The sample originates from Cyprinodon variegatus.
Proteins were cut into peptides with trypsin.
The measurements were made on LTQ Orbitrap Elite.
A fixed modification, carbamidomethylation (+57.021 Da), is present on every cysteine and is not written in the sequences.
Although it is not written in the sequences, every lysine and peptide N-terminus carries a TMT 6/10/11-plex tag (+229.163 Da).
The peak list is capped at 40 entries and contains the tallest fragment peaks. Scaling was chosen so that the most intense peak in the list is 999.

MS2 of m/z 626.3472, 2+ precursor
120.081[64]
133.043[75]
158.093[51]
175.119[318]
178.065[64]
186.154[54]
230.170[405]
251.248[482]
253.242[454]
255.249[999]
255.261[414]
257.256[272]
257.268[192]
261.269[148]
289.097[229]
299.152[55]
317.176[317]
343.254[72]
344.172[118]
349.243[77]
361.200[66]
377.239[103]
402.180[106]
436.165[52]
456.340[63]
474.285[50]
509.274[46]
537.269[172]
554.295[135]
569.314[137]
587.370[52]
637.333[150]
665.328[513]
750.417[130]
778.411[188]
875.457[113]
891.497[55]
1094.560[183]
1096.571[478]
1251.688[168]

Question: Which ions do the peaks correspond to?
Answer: 175.119: y1 +R, 361.200: y2 +W, 474.285: y3 +L, 587.370: y4 +L, 875.457: y6 +CQ, 377.239: b1 +F, 537.269: b2 +C, 665.328: b3 +Q, 778.411: b4 +L, 891.497: b5 +L, 158.093: y1-NH3, 344.172: y2-NH3, 349.243: a1, 509.274: a2, 637.333: a3, 750.417: a4, 1251.688: precursor, 402.180: int(CQL), 120.081: imm. F, 133.043: imm. C(cam), 230.170: cleaved tag

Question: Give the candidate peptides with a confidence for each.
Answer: FCQLLWR
Probability: 0.99

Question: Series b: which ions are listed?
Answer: b1, b2, b3, b4 and b5.

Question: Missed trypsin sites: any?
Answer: The peptide contains none.